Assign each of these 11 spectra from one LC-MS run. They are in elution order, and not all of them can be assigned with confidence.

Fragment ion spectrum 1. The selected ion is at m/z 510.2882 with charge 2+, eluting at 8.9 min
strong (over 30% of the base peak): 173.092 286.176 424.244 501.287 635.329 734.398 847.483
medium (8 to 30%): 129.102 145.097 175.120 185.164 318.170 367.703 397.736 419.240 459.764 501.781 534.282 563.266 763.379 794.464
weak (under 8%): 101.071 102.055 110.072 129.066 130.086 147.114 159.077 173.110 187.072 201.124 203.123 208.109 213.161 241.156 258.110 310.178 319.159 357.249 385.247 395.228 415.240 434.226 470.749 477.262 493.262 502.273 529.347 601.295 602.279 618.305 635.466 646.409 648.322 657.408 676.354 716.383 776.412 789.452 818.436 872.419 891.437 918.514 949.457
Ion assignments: 175.12 is y1 +R | 477.26 is y3 +C[+71.0371]K | 534.28 is y4 +G | 635.33 is y5 +T | 318.17 is y5++ | 734.40 is y6 +V | 367.70 is y6++ | 847.48 is y7 +L | 424.24 is y7++ | 918.51 is y8 +A | 459.76 is y8++ | 173.09 is b2 +TA | 286.18 is b3 +L | 385.25 is b4 +V | 618.31 is y5-NH3 | 716.38 is y6-H2O | 415.24 is y7-H2O++ | 145.10 is a2 | 357.25 is a4 | 501.29 is prec-H2O++ | 159.08 is internal-TG | 185.16 is internal-LV-CO | 201.12 is internal-VT | 213.16 is internal-LV
Ranked matches:
* TALVTGC[+71.0371]KR, probability 0.90
Source protein: 2-deoxy-D-gluconate 3-dehydrogenase (Celly_0409, F0RIB8)
Location: 13-21
Protein's organism: Cellulophaga lytica
Probable second peptide in the scan: AGESIESAEK [z=2] - 129.07 is b2 | 147.11 is y1 | 258.11 is b3 | 434.23 is y4 | 563.27 is y5 | 676.35 is y6 | 763.38 is y7

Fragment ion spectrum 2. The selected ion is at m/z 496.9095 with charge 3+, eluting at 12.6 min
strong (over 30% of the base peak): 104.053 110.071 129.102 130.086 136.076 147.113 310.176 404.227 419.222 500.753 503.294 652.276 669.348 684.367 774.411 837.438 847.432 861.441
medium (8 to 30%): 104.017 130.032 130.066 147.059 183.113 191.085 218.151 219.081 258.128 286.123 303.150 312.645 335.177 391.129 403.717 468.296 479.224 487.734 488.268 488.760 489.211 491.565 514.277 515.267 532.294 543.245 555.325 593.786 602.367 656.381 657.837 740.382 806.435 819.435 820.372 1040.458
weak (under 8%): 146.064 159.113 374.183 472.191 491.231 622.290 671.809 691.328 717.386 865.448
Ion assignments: 147.11 is y1 +K | 218.15 is y2 +A | 404.23 is y3 +W | 532.29 is y4 +Q | 669.35 is y5 +H | 335.18 is y5++ | 740.38 is y6 +A | 837.44 is y7 +P | 419.22 is y7++ | 500.75 is y8++ +Y | 593.79 is y10++ +AD | 657.84 is y11++ +K | 303.15 is b2 +C[+71.0371]K | 374.18 is b3 +A | 489.21 is b4 +D | 652.28 is b5 +Y | 820.37 is b7 +PA | 479.22 is b8++ +H | 543.25 is b9++ +Q | 671.81 is b11++ +WA | 129.10 is y1-H2O | 130.09 is y1-NH3 | 514.28 is y4-H2O | 515.27 is y4-NH3 | 286.12 is b2-NH3 | 472.19 is b4-NH3 | 147.06 is a1 | 491.23 is prec-NH3+++ | 691.33 is internal-PAHQWA | 110.07 is imm H | 136.08 is imm Y | 491.57 is prec-NH3+++ 13C
Ranked matches:
* C[+71.0371]KADYPAHQWAK, probability 0.90
Source protein: Xaa-Pro aminopeptidase (Celly_1399, F0RHW2)
Location: 156-167
Protein's organism: Cellulophaga lytica
Probable second peptide in the scan: MSGDVVSAAR [z=2] - 219.08 is b2 | 391.13 is b4 | 503.29 is y5 | 717.39 is y7 | 774.41 is y8 | 861.44 is y9

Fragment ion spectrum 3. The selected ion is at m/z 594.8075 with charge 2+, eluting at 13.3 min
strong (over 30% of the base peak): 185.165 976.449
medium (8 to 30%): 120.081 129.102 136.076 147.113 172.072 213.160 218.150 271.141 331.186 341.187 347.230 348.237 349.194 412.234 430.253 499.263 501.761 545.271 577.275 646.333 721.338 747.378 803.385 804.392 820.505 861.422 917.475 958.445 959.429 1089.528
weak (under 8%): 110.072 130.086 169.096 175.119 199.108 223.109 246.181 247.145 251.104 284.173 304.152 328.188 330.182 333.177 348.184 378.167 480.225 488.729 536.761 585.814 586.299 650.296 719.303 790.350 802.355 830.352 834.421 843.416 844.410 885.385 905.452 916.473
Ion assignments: 147.11 is y1 +K | 284.17 is y2 +H | 412.23 is y4 +AG | 499.26 is y5 +S | 646.33 is y6 +F | 747.38 is y7 +T | 861.42 is y8 +N | 976.45 is y9 +D | 488.73 is y9++ | 1089.53 is y10 +I | 545.27 is y10++ | 213.16 is b2 +VI | 328.19 is b3 +D | 129.10 is y1-H2O | 130.09 is y1-NH3 | 843.42 is y8-H2O | 958.45 is y9-H2O | 959.43 is y9-NH3 | 536.76 is y10-NH3++ | 185.17 is a2 | 110.07 is imm H | 120.08 is imm F
Ranked matches:
* VIDNTFSAGHK, probability 0.99
Chemical formula: C52H81N15O17
Theoretical neutral mass: 1187.5935 Da
Intensity explained: 53%
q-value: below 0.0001
Source protein: Elongation factor P (efp, F0RCQ1)
Location: 49-59
Protein's organism: Cellulophaga lytica

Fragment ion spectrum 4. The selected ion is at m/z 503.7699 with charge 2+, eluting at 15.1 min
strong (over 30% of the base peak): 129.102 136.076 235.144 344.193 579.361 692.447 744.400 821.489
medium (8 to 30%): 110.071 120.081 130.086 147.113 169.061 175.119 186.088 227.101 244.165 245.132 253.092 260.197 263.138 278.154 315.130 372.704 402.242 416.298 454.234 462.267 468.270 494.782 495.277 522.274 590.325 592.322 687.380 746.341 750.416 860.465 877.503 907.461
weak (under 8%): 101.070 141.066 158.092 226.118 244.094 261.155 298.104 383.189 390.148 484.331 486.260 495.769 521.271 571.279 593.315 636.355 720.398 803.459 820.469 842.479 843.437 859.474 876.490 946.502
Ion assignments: 175.12 is y1 +R | 462.27 is y4 +SVT | 590.33 is y5 +Q | 687.38 is y6 +P | 344.19 is y6++ | 744.40 is y7 +G | 372.70 is y7++ | 907.46 is y8 +Y | 454.23 is y8++ | 263.14 is b2 +VY | 158.09 is y1-NH3 | 235.14 is a2 | 101.07 is imm Q | 136.08 is imm Y
Ranked matches:
* VYGPQSVTR, probability 0.99
Chemical formula: C44H71N13O14
Theoretical neutral mass: 1005.5243 Da
Intensity explained: 36%
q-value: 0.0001
Source protein: Transporter, hydrophobe/amphiphile efflux-1 (HAE1) family (Celly_2348, F0RGW3)
Location: 809-817
Protein's organism: Cellulophaga lytica

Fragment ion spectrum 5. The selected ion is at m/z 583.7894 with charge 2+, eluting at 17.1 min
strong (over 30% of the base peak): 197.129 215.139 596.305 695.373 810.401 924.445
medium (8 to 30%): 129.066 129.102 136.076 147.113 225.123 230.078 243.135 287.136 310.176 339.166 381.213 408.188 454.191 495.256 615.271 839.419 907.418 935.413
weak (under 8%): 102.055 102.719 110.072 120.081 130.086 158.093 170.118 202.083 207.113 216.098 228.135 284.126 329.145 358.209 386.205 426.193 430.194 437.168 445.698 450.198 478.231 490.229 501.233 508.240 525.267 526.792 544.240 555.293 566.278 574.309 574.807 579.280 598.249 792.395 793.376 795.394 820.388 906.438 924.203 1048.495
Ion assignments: 147.11 is y1 +K | 310.18 is y2 +Y | 381.21 is y3 +A | 495.26 is y4 +N | 596.31 is y5 +T | 695.37 is y6 +V | 810.40 is y7 +D | 924.45 is y8 +N | 243.14 is b2 +EI | 129.10 is y1-H2O | 130.09 is y1-NH3 | 478.23 is y4-NH3 | 579.28 is y5-NH3 | 792.40 is y7-H2O | 793.38 is y7-NH3 | 906.44 is y8-H2O | 907.42 is y8-NH3 | 225.12 is b2-H2O | 339.17 is b3-H2O | 454.19 is b4-H2O | 102.06 is a1 | 215.14 is a2 | 202.08 is internal-ND-CO | 216.10 is internal-TN | 228.14 is internal-IN | 230.08 is internal-ND | 287.14 is internal-TNA | 329.15 is internal-NDV | 386.21 is internal-VTNA | 430.19 is internal-NDVT | 450.20 is internal-TNAY | 136.08 is imm Y
Ranked matches:
* EINDVTNAYK, probability 0.99
Chemical formula: C50H79N13O19
Theoretical neutral mass: 1165.5615 Da
Intensity explained: 77%
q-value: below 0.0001
Source protein: FixH family protein (Celly_2054, F0REA1)
Location: 52-61
Protein's organism: Cellulophaga lytica

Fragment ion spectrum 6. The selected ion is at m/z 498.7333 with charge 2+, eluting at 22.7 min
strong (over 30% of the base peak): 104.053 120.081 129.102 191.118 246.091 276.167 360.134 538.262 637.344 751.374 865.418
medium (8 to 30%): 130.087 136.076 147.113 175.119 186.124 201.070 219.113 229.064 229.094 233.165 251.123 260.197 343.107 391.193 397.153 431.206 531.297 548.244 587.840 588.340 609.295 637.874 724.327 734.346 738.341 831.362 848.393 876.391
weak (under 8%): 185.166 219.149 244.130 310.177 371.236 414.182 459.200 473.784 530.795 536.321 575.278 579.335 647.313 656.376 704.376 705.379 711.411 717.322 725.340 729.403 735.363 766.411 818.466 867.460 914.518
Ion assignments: 175.12 is y1 +R | 276.17 is y2 +T | 391.19 is y3 +D | 538.26 is y4 +F | 751.37 is y6 +NV | 865.42 is y7 +N | 246.09 is b2 +MN | 360.13 is b3 +N | 459.20 is b4 +V | 734.35 is y6-NH3 | 848.39 is y7-NH3 | 229.06 is b2-NH3 | 343.11 is b3-NH3 | 431.21 is a4 | 229.09 is internal-NN | 104.05 is imm M | 120.08 is imm F
Ranked matches:
* MNNVFDTR, probability 0.99
Chemical formula: C41H65N13O14S
Theoretical neutral mass: 995.4495 Da
Intensity explained: 56%
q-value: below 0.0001
Source protein: TonB-dependent receptor plug (Celly_1082, F0REV6)
Location: 802-809
Protein's organism: Cellulophaga lytica

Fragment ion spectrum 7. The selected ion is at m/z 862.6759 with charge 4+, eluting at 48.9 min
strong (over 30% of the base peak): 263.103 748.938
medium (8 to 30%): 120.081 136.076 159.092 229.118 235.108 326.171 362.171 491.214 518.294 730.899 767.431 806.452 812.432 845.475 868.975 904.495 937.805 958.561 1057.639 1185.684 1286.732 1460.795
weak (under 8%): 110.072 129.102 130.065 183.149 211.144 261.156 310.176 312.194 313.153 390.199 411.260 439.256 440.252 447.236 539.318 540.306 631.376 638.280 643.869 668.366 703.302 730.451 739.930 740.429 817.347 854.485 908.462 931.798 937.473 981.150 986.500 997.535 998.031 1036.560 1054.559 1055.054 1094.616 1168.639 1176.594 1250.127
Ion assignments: 310.18 is y2 +YK | 447.24 is y3 +H | 908.46 is y7 | 1036.56 is y8 +K | 1460.80 is y12 | 730.90 is y12++ | 812.43 is y13++ +Y | 868.98 is y14++ +L | 904.50 is y15++ +A | 997.54 is y16++ +W | 1054.56 is y17++ +N | 937.47 is y23+++ | 986.50 is y24+++ +F | 263.10 is b2 +DF | 362.17 is b3 +V | 491.21 is b4 +E | 638.28 is b5 +F | 129.10 is y1-H2O | 235.11 is a2 | 313.15 is internal-PSQ | 703.30 is internal-PSQFNE | 110.07 is imm H | 120.08 is imm F | 136.08 is imm Y | 159.09 is imm W | 937.81 is y23+++ 13C | 998.03 is y16++ 13C | 1055.05 is y17++ 13C
Ranked matches:
* DFVEFPSQFNENWALYPDVLKNYALHYK, probability 0.99
Chemical formula: C165H227N37O45
Theoretical neutral mass: 3446.6612 Da
Intensity explained: 45%
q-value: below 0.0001
Source protein: Dipeptidyl carboxypeptidase (Celly_2846, F0RBL3)
Location: 522-549
Protein's organism: Cellulophaga lytica

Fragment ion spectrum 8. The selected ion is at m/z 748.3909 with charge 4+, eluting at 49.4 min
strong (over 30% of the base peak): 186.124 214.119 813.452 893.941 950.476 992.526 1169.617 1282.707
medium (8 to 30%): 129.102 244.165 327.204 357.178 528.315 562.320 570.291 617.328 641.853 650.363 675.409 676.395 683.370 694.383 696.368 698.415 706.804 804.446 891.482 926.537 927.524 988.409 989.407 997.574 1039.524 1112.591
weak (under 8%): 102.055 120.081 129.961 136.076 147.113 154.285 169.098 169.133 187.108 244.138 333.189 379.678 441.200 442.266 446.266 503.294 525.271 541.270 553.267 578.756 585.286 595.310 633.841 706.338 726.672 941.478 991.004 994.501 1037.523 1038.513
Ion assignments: 147.11 is y1 +K | 562.32 is y5 | 675.41 is y6 +I | 804.45 is y7 +E | 891.48 is y8 +S | 992.53 is y9 +T | 994.50 is b10 | 541.27 is b11++ +S | 893.94 is b17++ | 950.48 is b18++ +L | 129.10 is y1-H2O | 941.48 is b18-H2O++ | 991.00 is b19-H2O++ | 357.18 is internal-EIN | 102.06 is imm E | 120.08 is imm F
Ranked matches:
* KHGGEDLGSISIKDFSDLVTSEINSTLK, probability 0.90
Chemical formula: C129H212N34O47
Theoretical neutral mass: 2989.5244 Da
Intensity explained: 23%
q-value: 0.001
Source protein: Threonine--tRNA ligase (thrS, F0RHF8)
Location: 618-645
Protein's organism: Cellulophaga lytica

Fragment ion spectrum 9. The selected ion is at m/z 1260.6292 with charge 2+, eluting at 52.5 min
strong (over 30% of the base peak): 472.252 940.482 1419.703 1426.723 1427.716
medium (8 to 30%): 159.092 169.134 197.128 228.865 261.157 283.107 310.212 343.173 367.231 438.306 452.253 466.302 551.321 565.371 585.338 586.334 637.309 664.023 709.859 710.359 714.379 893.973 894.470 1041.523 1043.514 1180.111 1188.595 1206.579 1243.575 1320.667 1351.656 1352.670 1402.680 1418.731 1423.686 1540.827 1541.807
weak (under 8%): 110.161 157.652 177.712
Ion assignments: 452.25 is y4 | 551.32 is y5 +V | 1426.72 is y13 | 343.17 is b3 +GVW | 637.31 is b5 +FF | 1423.69 is b13-H2O | 159.09 is imm W
Ranked matches:
* GVWFFGESALPSYSVNEVVTGFK, probability 0.60

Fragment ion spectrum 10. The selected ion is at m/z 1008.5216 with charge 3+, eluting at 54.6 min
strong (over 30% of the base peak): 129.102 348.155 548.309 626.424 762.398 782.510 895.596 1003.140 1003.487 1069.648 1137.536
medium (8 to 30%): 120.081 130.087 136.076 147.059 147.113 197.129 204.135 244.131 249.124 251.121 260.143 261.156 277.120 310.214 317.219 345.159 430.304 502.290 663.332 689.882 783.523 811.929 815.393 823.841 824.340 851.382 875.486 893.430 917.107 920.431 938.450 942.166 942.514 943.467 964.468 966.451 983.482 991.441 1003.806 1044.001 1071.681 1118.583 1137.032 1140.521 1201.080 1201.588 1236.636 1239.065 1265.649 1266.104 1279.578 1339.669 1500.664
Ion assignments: 147.11 is y1 +K | 204.14 is y2 +G | 317.22 is y3 +L | 430.30 is y4 +I | 626.42 is y6 +PV | 782.51 is y8 +GV | 895.60 is y9 +I | 1069.65 is y10 +C[+71.0371] | 851.38 is b7 | 964.47 is b8 +L | 1279.58 is b11 +EGE | 129.10 is y1-H2O | 130.09 is y1-NH3 | 251.12 is a2 | 310.21 is internal-PVI | 345.16 is internal-C[+71.0371]IG | 120.08 is imm F | 136.08 is imm Y
Ranked matches:
* MFPC[+71.0371]STLLEGEYGLNDLC[+71.0371]IGVPVILGK, probability 0.90
Source protein: Malate dehydrogenase (mdh, F0RGC3)
Location: 247-273
Protein's organism: Cellulophaga lytica
Probable second peptide in the scan: EFAFEKWSDFDEDLFDKIVDSSLNK [z=3] - 261.16 is y2 | 277.12 is b2 | 348.16 is b3 | 548.31 is y5 | 663.33 is y6 | 762.40 is y7 | 875.49 is y8

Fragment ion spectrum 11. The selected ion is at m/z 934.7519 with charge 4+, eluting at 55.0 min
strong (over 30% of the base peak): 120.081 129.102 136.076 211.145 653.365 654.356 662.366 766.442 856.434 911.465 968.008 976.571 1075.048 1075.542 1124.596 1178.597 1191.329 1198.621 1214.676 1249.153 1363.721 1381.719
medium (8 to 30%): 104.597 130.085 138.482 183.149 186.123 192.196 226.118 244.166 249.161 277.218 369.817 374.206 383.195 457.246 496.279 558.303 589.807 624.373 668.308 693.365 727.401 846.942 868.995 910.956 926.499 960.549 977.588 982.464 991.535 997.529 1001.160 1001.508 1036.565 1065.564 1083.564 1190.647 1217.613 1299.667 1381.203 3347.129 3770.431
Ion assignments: 668.31 is y6 | 982.46 is y10 | 1178.60 is y12 +PV | 589.81 is y12++ | 1363.72 is y14 +GK | 910.96 is y18++ | 1075.05 is y21++ +SQL | 1124.60 is y22++ +V | 1198.62 is y34+++ | 653.37 is b7 | 766.44 is b8 +I | 976.57 is b10 +PL | 129.10 is y1-H2O | 130.09 is y1-NH3 | 662.37 is b13-H2O++ | 374.21 is internal-PLY | 383.20 is internal-PDVA | 496.28 is internal-PDVAI | 120.08 is imm F | 136.08 is imm Y | 911.47 is y18++ 13C | 1075.54 is y21++ 13C
Ranked matches:
* AAKPDVAIPLYTTFVSQLENTLGKPVGTGVFGADMK, probability 0.90
Chemical formula: C170H271N41O51S
Theoretical neutral mass: 3734.9593 Da
Intensity explained: 49%
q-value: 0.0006
Source protein: D-aminoacyl-tRNA deacylase (dtd, F0RDQ0)
Location: 96-131
Protein's organism: Cellulophaga lytica

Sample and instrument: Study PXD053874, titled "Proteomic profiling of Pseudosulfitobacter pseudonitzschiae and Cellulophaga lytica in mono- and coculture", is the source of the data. Organisms in this study: Cellulophaga lytica and Pseudosulfitobacter pseudonitzschiae. Conditions of this sample: material: cells from agar colonies; medium: RMAR agar (1.2% agar). Digest: trypsin. Tandem mass spectra were obtained on Orbitrap Exploris 480 by means of HCD fragmentation.